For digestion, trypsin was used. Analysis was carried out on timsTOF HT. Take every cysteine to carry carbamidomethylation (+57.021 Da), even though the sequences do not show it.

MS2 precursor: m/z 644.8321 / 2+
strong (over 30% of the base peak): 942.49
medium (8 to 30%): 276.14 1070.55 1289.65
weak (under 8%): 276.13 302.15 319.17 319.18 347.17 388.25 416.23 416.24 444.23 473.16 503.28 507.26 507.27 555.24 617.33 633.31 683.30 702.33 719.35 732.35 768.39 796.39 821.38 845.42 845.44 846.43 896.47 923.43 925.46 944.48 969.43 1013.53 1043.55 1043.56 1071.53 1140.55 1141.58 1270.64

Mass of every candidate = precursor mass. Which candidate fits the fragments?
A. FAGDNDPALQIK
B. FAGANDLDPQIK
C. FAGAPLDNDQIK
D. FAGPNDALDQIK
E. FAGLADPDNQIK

FAGAPLDNDQIK, choice C. The matched b and y ions number 6 for A, 8 for B, 13 for C, 7 for D and 7 for E.

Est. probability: 0.99
Assigned peaks: 388.25 [y3 +QIK], 503.28 [y4 +D], 617.33 [y5 +N], 732.35 [y6 +D], 845.44 [y7 +L], 942.49 [y8 +P], 1013.53 [y9 +A], 507.27 [y9++], 1070.55 [y10 +G], 1141.58 [y11 +A], 276.14 [b3 +FAG], 347.17 [b4 +A], 444.23 [b5 +P], 925.46 [y8-NH3], 416.23 [a5], 555.24 [internal PLDND], 683.30 [internal PLDNDQ]